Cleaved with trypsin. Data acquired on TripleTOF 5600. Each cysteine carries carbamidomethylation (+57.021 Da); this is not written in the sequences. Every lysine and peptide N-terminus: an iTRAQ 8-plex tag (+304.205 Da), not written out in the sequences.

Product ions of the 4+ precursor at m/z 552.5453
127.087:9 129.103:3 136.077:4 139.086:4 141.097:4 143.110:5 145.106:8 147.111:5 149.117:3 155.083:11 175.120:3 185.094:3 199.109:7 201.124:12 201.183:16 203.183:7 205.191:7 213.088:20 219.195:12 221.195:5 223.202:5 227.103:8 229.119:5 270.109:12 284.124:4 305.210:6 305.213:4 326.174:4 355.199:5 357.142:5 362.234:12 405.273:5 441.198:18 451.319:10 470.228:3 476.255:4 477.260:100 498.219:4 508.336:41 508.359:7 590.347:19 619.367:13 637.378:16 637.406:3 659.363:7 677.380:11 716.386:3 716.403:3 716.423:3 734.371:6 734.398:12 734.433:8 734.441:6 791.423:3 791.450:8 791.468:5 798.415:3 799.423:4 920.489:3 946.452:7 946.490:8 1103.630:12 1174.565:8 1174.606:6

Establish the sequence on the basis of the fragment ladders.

The precursor's neutral mass is 2206.152 Da, given m/z 552.5453 and charge 4+.

y series (read from the C-terminus; start 19.018, water plus a proton):
y1 451.319: +432.301 = K(+304.21)
y2 508.336: +57.017 = G
y3 637.378: +129.042 = E
y4 734.433: +97.055 = P
y5 791.450: +57.017 = G
y6 920.489: +129.039 = E
MH+ - last y ion: 1286.67 = a gap, left open

b series | from N-terminus | start H+ (1.007):
b1 362.234: +361.227 = G with the terminal +304.21
b2 477.260: +115.026 = D
b3 590.347: +113.087 = L/I
b4 677.380: +87.033 = S
b5 734.398: +57.018 = G
b7 946.490: +212.092 = perhaps D + P (order unknown)
b9 1174.606: +228.116 = perhaps D + L/I, or E + V (order unknown)

Across the two ladders, b 1174.606 to the complement of y 920.489: 113.07 = L/I

What the steps support is GDLSG<212.092><228.116>LEGPEGK; they leave the rest open. L = Leu or Ile.

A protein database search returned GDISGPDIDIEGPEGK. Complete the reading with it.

212.092: PD, 212.080 by calculation
228.116: ID, 228.111 by calculation
Total: 2206.158 Da calculated, 2206.152 Da from the precursor.

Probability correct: 0.99
Assigned peaks: y1 = 451.319, y2 = 508.336, y3 = 637.378, y4 = 734.433, y5 = 791.450, y6 = 920.489, b1 = 362.234, b2 = 477.260, b3 = 590.347, b4 = 677.380, b5 = 734.398, b7 = 946.490, b9 = 1174.606, y3-H2O = 619.367, y4-H2O = 716.423, b4-H2O = 659.363, b5-H2O = 716.386, int GP-CO = 127.087, int GP = 155.083, int PD-CO = 185.094, int PE-CO = 199.109, int IS = 201.124, int PD = 213.088, int PE = 227.103, int DI = 229.119, int GPD = 270.109, int EGP = 284.124, int ISGP = 355.199, int SGPD = 357.142, int PDID = 441.198, intact tag = 305.213